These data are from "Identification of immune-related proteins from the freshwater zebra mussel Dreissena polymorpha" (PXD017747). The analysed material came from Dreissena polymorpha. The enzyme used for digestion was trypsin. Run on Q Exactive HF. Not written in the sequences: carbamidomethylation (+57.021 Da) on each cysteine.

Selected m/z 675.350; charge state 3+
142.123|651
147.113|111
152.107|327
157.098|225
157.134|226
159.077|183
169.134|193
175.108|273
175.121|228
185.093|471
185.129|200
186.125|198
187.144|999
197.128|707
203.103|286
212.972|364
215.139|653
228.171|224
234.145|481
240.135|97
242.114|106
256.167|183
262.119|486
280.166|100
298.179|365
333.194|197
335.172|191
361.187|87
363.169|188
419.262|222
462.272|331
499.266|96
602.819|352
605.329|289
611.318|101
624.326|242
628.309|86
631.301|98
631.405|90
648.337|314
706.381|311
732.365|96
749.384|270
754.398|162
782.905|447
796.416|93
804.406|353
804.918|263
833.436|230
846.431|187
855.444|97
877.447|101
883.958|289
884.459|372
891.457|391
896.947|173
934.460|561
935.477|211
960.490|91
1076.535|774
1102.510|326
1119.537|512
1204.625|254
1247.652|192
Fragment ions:
147.113  y1
234.145  y2
419.262  y4
605.329  y6
706.381  y7
891.457  y10
1076.535  y12
1204.625  y13
602.819  y13++
754.398  y16++
782.905  y17++
833.436  y18++
883.958  y19++
157.098  b1
1247.652  b13
624.326  b13++
240.135  b2-H2O
262.119  int(GGF)
361.187  int(GGFV)
363.169  int(TGGF)
884.459  y19++ M+1
Leading candidate: [Carbamyl]-LTTTGGFVKGQGGATGEGKSK (prob. 0.40); alternatively LTTTGGFVKGQGGATGEGK[Carbamyl]SK (prob. 0.20)
Precursor neutral mass: 2023.028 Da